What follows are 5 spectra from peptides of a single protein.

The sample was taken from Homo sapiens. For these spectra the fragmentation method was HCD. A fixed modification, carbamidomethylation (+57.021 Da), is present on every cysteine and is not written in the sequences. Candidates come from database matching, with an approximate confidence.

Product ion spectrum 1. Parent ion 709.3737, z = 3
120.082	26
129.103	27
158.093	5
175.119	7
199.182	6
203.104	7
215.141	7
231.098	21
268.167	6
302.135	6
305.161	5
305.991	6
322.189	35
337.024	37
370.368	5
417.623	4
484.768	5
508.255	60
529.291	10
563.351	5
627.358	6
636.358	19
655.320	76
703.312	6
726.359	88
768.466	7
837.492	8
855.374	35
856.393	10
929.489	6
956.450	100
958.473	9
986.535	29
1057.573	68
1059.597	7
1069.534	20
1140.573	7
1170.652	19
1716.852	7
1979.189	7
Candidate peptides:
1. KLLGGGIESMAITEAFGEFR (prob. 99%)
Peaks accounted for:
y8 956.450
y6 726.359
y5 655.320
b11 1057.573
y4 508.255
y2 322.189
b10 986.535
Imm-F 120.082
internal TE 231.098
y9 1069.534
b13^2+ 636.358
b12 1170.652
b11^2+ 529.291
b9-18 837.492
b8 768.466
internal IT 215.141
internal TE-28 203.104
y1 175.119
y10 1140.573
internal TEA 302.135
b10-18^2+ 484.768
y2-17 305.161
y1-17 158.093

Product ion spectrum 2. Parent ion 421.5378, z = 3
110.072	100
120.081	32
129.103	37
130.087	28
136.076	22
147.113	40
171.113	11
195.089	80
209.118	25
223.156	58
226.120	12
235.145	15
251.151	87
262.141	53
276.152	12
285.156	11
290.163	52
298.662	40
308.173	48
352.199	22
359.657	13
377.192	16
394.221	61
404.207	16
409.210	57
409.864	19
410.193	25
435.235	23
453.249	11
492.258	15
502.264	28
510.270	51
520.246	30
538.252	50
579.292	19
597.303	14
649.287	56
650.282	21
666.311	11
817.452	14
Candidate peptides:
1. HITTGSQEFDK (prob. 90%)
Peaks accounted for:
Imm-H 110.072
b2 251.151
a2 223.156
y3 409.210
y5-17 649.287
y2 262.141
b5 510.270
y4 538.252
y1 147.113
y1-18 129.103
Imm-F 120.081
y4-18 520.246
y1-17 130.087
b4-18 435.235
b3 352.199
b6-18 579.292
b5-18 492.258
b6 597.303
y5 666.311
b4 453.249

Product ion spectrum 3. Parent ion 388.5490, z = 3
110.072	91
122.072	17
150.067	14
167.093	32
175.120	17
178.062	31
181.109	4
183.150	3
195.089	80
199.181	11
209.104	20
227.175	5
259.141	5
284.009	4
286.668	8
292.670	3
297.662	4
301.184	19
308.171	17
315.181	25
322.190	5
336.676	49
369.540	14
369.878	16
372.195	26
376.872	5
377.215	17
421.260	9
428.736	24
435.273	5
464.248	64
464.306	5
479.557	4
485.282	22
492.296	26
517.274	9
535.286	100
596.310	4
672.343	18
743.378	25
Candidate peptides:
1. GHILAHASTTR (prob. 99%)
Peaks accounted for:
y5 535.286
Imm-H 110.072
b2 195.089
y4 464.248
y6^2+ 336.676
a2 167.093
b5 492.296
y7^2+ 372.195
b6^2+ 315.181
y7 743.378
y8^2+ 428.736
y9^2+ 485.282
internal AH 209.104
y6 672.343
b3 308.171
y3 377.215
y1 175.120
y10^3+ isotope 369.878
y10^3+ 369.540
internal IL-28 199.181
b4 421.260
y5-18 517.274
internal IL 227.175
internal LAH 322.190
y2-17 259.141
internal HILA 435.273
internal AH-28 181.109

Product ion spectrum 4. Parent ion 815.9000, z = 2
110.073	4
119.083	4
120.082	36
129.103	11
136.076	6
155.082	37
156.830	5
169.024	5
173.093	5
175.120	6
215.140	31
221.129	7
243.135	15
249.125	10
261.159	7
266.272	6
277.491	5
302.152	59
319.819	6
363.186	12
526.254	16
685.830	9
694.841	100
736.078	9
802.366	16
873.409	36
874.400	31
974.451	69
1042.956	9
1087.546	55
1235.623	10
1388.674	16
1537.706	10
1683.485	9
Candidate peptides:
1. IEPGFLTAFEYSEK (prob. 90%)
Peaks accounted for:
y12^2+ 694.841
y8 974.451
internal PGF 302.152
y9 1087.546
internal PG 155.082
Imm-F 120.082
y7 873.409
a2 215.140
y12 1388.674
y4 526.254
y6 802.366
b2 243.135
y3 363.186
y1-18 129.103
y12-18^2+ 685.830
internal FL 261.159
Imm-Y 136.076
internal TA 173.093

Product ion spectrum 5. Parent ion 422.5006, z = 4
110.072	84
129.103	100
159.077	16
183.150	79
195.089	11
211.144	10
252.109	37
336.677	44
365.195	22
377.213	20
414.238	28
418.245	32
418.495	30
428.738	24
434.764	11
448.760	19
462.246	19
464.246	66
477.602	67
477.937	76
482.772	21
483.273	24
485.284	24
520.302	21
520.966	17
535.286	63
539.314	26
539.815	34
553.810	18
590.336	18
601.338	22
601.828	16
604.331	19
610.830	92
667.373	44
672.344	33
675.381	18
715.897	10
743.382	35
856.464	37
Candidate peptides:
1. KKPIGGHILAHASTTR (prob. 99%)
Peaks accounted for:
b2^2+ 129.103
y12^2+ 610.830
Imm-H 110.072
internal PI-28 183.150
y14^3+ isotope 477.937
y14^3+ 477.602
y4 464.246
y5 535.286
y13^2+ 667.373
y6^2+ 336.677
y8 856.464
internal GGH 252.109
y7 743.382
y6 672.344
parent-17^4+ 418.245
parent-17^4+ isotope 418.495
y9^2+ 485.284
y8^2+ 428.738
internal IGGH 365.195
y15^3+ 520.302
y3 377.213
internal PIGGH 462.246
y10^2+ 553.810
y12-18^2+ 601.828
internal AS 159.077
internal GH 195.089
internal PI 211.144
y14^2+ 715.897

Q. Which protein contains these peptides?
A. Meiotic recombination protein DMC1/LIM15 homolog (DMC1, Q14565).

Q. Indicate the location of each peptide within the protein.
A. IEPGFLTAFEYSEK (81-94), HITTGSQEFDK (100-110), KLLGGGIESMAITEAFGEFR (110-129), KKPIGGHILAHASTTR (285-300), GHILAHASTTR (290-300).

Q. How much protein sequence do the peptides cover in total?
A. 60 of 340 amino acid residues (18%).